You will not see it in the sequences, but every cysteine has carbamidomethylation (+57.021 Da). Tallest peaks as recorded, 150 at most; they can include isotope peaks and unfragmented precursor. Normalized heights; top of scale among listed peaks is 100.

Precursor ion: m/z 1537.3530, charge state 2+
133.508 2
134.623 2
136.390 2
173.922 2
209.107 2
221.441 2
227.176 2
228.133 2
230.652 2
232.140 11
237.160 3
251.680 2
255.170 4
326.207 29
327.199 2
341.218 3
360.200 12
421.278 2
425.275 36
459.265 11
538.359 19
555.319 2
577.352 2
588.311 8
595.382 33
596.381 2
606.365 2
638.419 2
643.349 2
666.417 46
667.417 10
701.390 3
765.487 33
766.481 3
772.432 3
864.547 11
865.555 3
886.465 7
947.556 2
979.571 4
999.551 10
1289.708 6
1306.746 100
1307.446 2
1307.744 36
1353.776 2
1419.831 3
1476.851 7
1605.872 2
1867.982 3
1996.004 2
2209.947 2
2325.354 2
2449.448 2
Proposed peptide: (ac)-IVAVIGAVVDVQFDEGLPPILNALEVQGR
How sure: 0.90
Monoisotopic mass: 3072.6859 Da
Error: +1.8 ppm
Organism: Homo sapiens
Ions assigned: y12+ = 1306.746, b7+ = 666.417, b4+ = 425.275, y12+ isotope = 1307.744, b6+ = 595.382, b8+ = 765.487, b3+ = 326.207, b5+ = 538.359, y3+ = 360.200, y2+ = 232.140, y4+ = 459.265, b9+ = 864.547, y9+ = 999.551, b7+ isotope = 667.417, y5+ = 588.311, y14+ = 1476.851, y8+ = 886.465, y12-NH3+ = 1289.708, b2+ = 255.170, b10+ = 979.571, y17+ = 1867.982, y6+ = 701.390, ILN internal = 341.218, y7+ = 772.432, b9+ isotope = 865.555, b2-H2O+ = 237.160, y13+ = 1419.831, VQ internal = 228.133, a2+ = 227.176, y15+ = 1605.872, b13+ = 1353.776, b6+ isotope = 596.381, LPPI internal = 421.278, a7+ = 638.419

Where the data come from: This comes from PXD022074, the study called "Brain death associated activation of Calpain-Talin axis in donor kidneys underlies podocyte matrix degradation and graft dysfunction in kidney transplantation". Organism: Homo sapiens. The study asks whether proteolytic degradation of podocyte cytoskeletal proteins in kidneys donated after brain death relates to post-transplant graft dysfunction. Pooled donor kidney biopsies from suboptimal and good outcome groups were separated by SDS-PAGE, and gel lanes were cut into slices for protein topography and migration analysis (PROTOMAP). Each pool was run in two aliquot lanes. The sample: run type: fraction series; material: kidney cortex biopsy, pooled; fraction: gel slice 13. The enzyme used for digestion was trypsin. MS/MS acquired on Q Exactive HF.